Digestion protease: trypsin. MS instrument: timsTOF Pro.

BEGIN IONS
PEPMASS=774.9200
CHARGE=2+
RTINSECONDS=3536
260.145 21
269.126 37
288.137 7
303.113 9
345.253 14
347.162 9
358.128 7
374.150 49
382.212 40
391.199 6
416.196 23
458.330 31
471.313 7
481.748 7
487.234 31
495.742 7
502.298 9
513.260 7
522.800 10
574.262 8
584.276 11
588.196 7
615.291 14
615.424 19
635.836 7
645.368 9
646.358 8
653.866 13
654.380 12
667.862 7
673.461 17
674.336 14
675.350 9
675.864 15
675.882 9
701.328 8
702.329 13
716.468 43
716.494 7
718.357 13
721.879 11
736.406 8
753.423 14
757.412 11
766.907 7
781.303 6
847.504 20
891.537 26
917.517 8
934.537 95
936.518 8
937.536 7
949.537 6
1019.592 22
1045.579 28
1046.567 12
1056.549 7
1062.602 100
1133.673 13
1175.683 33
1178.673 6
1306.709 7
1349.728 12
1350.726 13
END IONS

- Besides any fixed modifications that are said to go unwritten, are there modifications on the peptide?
  Yes. To be listed: propionamide on C3 and citrullination on R9.

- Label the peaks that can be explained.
    345.253 y3
  458.330 y4
  615.424 y5
  716.468 y6
  847.504 y7
  934.537 y8
  1062.602 y9
  1175.683 y10
  1349.728 y11
  374.150 b3
  487.234 b4
  615.291 b5
  702.329 b6
  917.517 y8-NH3
  1045.579 y9-NH3
  522.800 y9-H2O 2+
  260.145 internal-C(pam)I-CO
  288.137 internal-C(pam)I
  303.113 internal-QC(pam)
  416.196 internal-QC(pam)I
  1350.726 y11 M+1

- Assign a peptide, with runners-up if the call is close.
  AQC(pam)IQSMTR(cit)LVVK
Est. probability: 0.90

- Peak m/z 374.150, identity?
  m/z 374.150 is identified as b3, representing the first 3 residues (AQC), charge 1+.